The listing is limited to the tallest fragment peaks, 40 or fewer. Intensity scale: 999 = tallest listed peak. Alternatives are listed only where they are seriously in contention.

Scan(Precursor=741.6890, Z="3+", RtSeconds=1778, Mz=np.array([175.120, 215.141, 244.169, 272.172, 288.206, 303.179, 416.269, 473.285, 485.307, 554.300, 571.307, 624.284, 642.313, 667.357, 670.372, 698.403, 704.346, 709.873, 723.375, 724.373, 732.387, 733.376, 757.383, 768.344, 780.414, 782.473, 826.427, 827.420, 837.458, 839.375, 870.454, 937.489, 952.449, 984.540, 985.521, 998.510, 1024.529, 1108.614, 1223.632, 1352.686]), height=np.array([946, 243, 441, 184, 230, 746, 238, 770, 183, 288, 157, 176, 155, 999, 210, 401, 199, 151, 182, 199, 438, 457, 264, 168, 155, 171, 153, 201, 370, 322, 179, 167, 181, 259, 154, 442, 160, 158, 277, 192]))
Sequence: ELSENSQQAANVLSGAC[Trioxidation]GLQR
Match confidence: possible
Lower-ranked matches: none in contention
Peak annotations: y1 (175.120), a2 (215.141), y2 (303.179), y3 (416.269), y4 (473.285), y5 (624.284), y8 (839.375), y9 (952.449)

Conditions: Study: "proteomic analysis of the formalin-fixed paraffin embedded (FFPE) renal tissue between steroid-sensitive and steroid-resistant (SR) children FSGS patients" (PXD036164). The sample material stems from Homo sapiens. Recorded for this sample: material: kidney biopsy, formalin-fixed paraffin-embedded; clinical group: focal segmental glomerulosclerosis (children). The peptides result from digestion with trypsin. MS instrument: Q Exactive HF | fragmentation: HCD.